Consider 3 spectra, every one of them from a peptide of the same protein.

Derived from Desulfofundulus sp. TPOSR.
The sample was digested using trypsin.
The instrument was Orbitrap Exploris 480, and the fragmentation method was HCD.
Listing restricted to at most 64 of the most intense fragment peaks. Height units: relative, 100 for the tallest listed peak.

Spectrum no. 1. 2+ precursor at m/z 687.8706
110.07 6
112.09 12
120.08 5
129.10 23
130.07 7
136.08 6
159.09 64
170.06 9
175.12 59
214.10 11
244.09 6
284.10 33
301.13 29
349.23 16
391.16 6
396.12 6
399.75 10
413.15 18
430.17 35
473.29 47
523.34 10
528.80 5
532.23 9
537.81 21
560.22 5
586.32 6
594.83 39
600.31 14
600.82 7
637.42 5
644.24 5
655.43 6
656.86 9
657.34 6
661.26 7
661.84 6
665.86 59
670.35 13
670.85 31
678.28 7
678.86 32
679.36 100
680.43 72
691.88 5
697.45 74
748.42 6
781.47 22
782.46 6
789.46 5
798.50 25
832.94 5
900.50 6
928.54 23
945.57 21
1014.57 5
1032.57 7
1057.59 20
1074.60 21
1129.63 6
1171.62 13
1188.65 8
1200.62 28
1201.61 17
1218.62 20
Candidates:
  WNEFTPGLVRR	very high
Ions assigned:
m/z 112.09: immonium R-NH3
m/z 120.08: immonium F
m/z 159.09: immonium W
m/z 175.12: y1
m/z 244.09: NE internal
m/z 284.10: b2-NH3
m/z 301.13: b2
m/z 349.23: y6++
m/z 391.16: NEF internal
m/z 399.75: y7++
m/z 413.15: b3-NH3
m/z 430.17: b3
m/z 473.29: y8++
m/z 523.34: PGLVR internal
m/z 528.80: y9-H2O++
m/z 537.81: y9++
m/z 560.22: b4-NH3
m/z 586.32: y10-NH3++
m/z 594.83: y10++
m/z 600.82: b10++
m/z 661.26: b5-NH3
m/z 678.28: b5
m/z 678.86: parent-H2O++
m/z 679.36: parent-NH3++
m/z 680.43: y6-NH3
m/z 697.45: y6
m/z 781.47: y7-NH3
m/z 798.50: y7
m/z 928.54: y8-NH3
m/z 945.57: y8
m/z 1057.59: y9-NH3
m/z 1074.60: y9
m/z 1171.62: y10-NH3
m/z 1188.65: y10
m/z 1200.62: b10

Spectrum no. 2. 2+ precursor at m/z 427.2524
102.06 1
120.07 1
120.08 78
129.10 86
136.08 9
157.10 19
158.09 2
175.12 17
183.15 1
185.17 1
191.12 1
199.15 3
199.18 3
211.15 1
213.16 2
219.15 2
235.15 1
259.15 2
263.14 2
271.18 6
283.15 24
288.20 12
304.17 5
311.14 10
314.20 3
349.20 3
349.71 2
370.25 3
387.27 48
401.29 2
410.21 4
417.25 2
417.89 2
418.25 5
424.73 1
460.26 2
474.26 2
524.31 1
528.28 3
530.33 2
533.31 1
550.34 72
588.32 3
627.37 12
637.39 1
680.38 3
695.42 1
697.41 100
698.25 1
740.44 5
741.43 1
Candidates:
  GVFYVLR	very high
Ions assigned:
m/z 120.08: immonium F
m/z 129.10: a2
m/z 136.08: immonium Y
m/z 157.10: b2
m/z 158.09: y1-NH3
m/z 175.12: y1
m/z 185.17: VL-CO internal
m/z 213.16: VL internal
m/z 235.15: YV-CO internal
m/z 263.14: YV internal
m/z 271.18: y2-NH3
m/z 283.15: FY-CO internal
m/z 288.20: y2
m/z 304.17: b3
m/z 311.14: FY internal
m/z 349.20: y5++
m/z 370.25: y3-NH3
m/z 387.27: y3
m/z 410.21: VFY internal
m/z 418.25: parent-H2O++
m/z 533.31: y4-NH3
m/z 550.34: y4
m/z 680.38: y5-NH3
m/z 697.41: y5

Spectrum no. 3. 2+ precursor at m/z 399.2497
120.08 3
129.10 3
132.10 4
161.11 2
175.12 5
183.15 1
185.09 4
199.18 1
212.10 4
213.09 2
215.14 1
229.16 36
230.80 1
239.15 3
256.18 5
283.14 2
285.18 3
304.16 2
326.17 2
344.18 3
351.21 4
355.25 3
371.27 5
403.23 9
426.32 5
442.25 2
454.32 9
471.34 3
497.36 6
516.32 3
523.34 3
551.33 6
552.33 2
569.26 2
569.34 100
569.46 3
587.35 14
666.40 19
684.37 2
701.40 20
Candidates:
  VRVVDPL	high
Ions assigned:
m/z 132.10: y1
m/z 185.09: DP-CO internal
m/z 213.09: DP internal
m/z 229.16: y2
m/z 239.15: b2-NH3
m/z 256.18: b2
m/z 285.18: b5++
m/z 326.17: y3-H2O
m/z 344.18: y3
m/z 355.25: b3
m/z 426.32: a4
m/z 454.32: b4
m/z 551.33: b5-H2O
m/z 552.33: b5-NH3
m/z 569.34: b5
m/z 666.40: b6

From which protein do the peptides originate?
Indolepyruvate oxidoreductase subunit IorA (SAMN02745219_02830, A0A1M6KAT7, Desulfofundulus thermosubterraneus).

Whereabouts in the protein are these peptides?
WNEFTPGLVRR (304-314), GVFYVLR (364-370), VRVVDPL (495-501).

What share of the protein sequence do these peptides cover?
Together they cover 25 out of 597 residues (4%).